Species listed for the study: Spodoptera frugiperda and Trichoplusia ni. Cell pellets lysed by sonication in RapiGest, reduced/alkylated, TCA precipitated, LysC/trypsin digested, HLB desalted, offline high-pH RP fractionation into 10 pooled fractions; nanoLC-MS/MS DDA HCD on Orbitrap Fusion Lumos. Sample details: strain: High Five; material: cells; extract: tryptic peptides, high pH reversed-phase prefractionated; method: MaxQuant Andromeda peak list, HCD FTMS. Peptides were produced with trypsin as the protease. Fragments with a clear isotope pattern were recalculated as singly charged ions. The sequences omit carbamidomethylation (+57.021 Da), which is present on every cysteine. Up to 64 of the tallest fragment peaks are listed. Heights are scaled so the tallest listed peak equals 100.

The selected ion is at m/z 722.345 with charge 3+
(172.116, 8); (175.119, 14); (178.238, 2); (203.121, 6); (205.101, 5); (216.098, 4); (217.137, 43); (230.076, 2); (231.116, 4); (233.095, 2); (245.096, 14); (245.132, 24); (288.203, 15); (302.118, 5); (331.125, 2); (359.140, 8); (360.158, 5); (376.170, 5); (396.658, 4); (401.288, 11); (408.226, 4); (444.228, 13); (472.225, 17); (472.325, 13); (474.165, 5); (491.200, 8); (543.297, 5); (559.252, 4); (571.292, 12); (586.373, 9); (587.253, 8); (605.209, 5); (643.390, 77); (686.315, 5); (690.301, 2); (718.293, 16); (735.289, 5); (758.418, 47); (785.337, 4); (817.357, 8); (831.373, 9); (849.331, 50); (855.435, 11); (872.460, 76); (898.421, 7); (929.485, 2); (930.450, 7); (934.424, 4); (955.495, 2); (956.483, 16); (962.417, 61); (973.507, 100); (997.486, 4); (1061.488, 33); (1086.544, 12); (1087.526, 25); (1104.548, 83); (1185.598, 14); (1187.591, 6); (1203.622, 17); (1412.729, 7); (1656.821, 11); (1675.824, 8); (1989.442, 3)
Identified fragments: 175.119 y1 | 203.121 int VM-28 | 205.101 int MT-28 | 216.098 int TN | 217.137 a2 | 230.076 int ND | 231.116 int VM | 233.095 int MT | 245.096 int PM[Oxidation] | 245.132 b2 | 288.203 y2 | 302.118 int PM[Oxidation]G | 331.125 int TND | 359.140 int PM[Oxidation]GG | 360.158 int LMD | 376.170 b3 | 401.288 y3 | 472.225 int PM[Oxidation]GGI | 472.325 y4 | 491.200 b4 | 571.292 int PM[Oxidation]GGIV | 586.373 y5 | 643.390 y6 | 735.289 b6 | 758.418 y7 | 785.337 b8-64 | 849.331 b8 | 855.435 y8-17 | 872.460 y8 | 898.421 b9-64 | 934.424 a9 | 955.495 y9-18 | 956.483 y9-17 | 962.417 b9 | 973.507 y9 | 997.486 b10-64 | 1061.488 b10 | 1086.544 y10-18 | 1087.526 y10-17 | 1104.548 y10 | 1185.598 y11-18 | 1203.622 y11 | 1412.729 y14-18 | 1656.821 y16-18
Suggested sequence: MLMDPM[Oxidation]GGIVMTNDGNAILR - 0.99
Mods: oxidation on M6
Molecular formula: C89H153N25O29S4
Theoretical neutral mass: 2164.0149 Da